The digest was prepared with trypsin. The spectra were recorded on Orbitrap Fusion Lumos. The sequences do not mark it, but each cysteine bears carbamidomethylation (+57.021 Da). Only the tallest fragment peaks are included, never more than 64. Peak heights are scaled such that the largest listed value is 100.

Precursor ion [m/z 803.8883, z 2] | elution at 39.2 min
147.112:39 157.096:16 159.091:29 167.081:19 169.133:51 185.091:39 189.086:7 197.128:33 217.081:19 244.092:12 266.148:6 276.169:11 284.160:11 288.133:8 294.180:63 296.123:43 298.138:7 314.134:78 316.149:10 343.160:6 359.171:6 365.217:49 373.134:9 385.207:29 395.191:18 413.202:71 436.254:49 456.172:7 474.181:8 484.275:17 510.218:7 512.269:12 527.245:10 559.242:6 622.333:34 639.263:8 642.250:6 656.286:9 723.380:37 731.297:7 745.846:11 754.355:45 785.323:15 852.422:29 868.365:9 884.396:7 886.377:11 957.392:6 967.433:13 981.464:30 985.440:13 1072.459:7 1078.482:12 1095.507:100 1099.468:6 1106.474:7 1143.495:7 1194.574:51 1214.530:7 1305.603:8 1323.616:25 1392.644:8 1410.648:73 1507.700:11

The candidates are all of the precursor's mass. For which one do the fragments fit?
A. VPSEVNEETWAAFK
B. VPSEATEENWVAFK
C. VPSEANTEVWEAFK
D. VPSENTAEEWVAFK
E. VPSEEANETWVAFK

Chosen: A (VPSEVNEETWAAFK).

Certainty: 0.99
Ion assignments: y1 = 147.11; internal-PS-CO = 157.10; W immonium = 159.09; internal-PS-H2O = 167.08; a2 = 169.13; internal-PS = 185.09; internal-SE-CO = 189.09; b2 = 197.13; internal-SE = 217.08; internal-NE = 244.09; b3-H2O = 266.15; y2-H2O = 276.17; b3 = 284.16; internal-TW = 288.13; y2 = 294.18; internal-PSE-H2O = 296.12; internal-SEV-H2O = 298.14; internal-PSE = 314.13; internal-SEV = 316.15; internal-EVN = 343.16; internal-TWA = 359.17; y3 = 365.22; internal-NEE = 373.13; a4 = 385.21; b4-H2O = 395.19; b4 = 413.20; y4 = 436.25; internal-NEET = 474.18; a5 = 484.28; b5 = 512.27; internal-PSEVN = 527.25; y5 = 622.33; internal-PSEVNE = 656.29; y6 = 723.38; y13-NH3++ = 745.85; y13++ = 754.36; y7 = 852.42; b8 = 884.40; b9-H2O = 967.43; y8 = 981.46; b9 = 985.44; y9-NH3 = 1078.48; y9 = 1095.51; y10 = 1194.57; y11-H2O = 1305.60; y11 = 1323.62; y12-H2O = 1392.64; y12 = 1410.65; y13 = 1507.70